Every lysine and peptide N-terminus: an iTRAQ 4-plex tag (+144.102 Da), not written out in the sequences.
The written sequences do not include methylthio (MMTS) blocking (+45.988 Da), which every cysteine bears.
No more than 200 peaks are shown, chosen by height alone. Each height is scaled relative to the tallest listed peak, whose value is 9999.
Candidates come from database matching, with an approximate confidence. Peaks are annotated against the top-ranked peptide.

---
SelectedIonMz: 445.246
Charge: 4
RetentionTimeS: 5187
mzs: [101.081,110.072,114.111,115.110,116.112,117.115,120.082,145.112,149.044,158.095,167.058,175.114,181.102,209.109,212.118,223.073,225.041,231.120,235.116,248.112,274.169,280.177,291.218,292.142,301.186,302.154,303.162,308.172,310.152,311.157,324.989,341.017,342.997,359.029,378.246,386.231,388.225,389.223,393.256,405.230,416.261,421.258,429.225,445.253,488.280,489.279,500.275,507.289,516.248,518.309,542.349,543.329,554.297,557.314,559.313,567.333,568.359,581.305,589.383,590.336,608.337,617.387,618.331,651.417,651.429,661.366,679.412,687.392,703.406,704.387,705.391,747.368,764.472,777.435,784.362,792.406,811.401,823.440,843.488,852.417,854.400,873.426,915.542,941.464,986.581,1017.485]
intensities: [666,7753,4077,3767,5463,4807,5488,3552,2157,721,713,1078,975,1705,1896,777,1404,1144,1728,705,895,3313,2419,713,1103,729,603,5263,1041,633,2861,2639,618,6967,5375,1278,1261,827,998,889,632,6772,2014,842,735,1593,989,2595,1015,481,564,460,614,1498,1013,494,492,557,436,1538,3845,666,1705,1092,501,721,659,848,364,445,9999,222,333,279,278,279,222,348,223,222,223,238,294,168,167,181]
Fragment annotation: 291.218 y1 +K | 378.246 y2 +S | 507.289 y3 +E | 608.337 y4 +T | 705.391 y5 +P | 581.305 y9^2 | 308.172 b1 +Y | 421.258 b2 +L | 518.309 b3 +P | 489.279 y3-18 | 280.177 a1 | 445.253 precursor^4 | 292.142 internal-TAH-18 | 310.152 internal-TAH | 110.072 imm(H) | 120.082 imm(F) | 114.111 reporter | 115.110 reporter | 116.112 reporter | 117.115 reporter
What it could be:
1. YLPVFTAHPTESK [very strong, 99%]
Modified residues: only the fixed ones
Calculated monoisotopic mass: 1776.9654 Da
Cleavages seen: 9 of 12
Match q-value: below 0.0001
Protein's organism: Acidithiobacillus ferrooxidans
Measured neutral mass: 1776.955 Da
Order not shown by the fragments: F5-H8

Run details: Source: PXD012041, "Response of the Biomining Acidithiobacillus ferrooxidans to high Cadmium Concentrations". The sample is from Acidithiobacillus ferrooxidans ATCC 53993. Conditions of this sample: strain: ATCC 53993; material: cells; itraq mix: control (114), adapted to 100 mM CdSO4 (115), 60 min shock in 75 mM CdSO4 (116). The digestion used trypsin. MS instrument: TripleTOF 5600.